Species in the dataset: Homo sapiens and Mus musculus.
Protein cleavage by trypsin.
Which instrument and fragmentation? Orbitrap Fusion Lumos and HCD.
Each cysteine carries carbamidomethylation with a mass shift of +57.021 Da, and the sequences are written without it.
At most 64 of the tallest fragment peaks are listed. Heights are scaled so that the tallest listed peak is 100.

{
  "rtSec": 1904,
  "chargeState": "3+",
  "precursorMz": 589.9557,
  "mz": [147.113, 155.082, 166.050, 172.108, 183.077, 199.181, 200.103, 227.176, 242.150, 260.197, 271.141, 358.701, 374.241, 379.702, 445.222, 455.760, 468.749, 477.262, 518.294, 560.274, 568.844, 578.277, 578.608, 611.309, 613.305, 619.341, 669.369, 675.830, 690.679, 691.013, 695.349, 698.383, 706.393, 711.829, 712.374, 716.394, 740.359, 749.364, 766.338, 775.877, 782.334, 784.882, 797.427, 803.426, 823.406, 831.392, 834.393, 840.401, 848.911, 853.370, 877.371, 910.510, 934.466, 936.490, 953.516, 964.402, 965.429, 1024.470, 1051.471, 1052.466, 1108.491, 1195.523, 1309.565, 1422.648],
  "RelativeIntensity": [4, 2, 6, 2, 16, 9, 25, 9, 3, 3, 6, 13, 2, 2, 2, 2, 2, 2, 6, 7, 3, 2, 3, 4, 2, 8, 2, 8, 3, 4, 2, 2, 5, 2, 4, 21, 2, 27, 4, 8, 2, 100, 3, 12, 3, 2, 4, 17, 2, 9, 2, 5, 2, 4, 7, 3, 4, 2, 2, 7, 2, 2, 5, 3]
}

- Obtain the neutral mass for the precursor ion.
  By the relation M = (m/z − 1.00728) × 3, M is 1766.845 Da.

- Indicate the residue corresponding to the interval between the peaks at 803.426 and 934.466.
  Measured gap 131.040 versus residue mass 131.040: a match to methionine (M).

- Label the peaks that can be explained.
  y(14)²⁺ 784.882
y(13)²⁺ 749.364
b(2) 200.103
y(7) 716.394
y(15)-NH3²⁺ 840.401
b(2)-NH3 183.077
y(7)²⁺ 358.701
y(8) 803.426
y(12)²⁺ 675.830
y(14)-H2O²⁺ 775.877
y(6) 619.341
b(9) 1052.466
b(3) 271.141
y(5) 518.294
y(1) 147.113
y(11)²⁺ 611.309
b(8) 965.429
b(7) 834.393
y(2) 260.197
y(9) 934.466
y(15)²⁺ 848.911
a(2) 172.108
y(13)-H2O²⁺ 740.359
a(9) 1024.470
y(3) 374.241
y(7)-H2O 698.383

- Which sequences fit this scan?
  - AQAFERMMSPTGSNLK [99%]

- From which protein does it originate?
  Zinc finger FYVE domain-containing protein 16 (ZFYVE16, Q7Z3T8, Homo sapiens), residues 807 to 822.

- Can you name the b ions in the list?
  b2, b3, b7, b8 and b9.

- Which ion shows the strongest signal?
  That peak, m/z 784.882, is y(14)²⁺: the last 14 residues (AFERMMSPTGSNLK), charge 2+.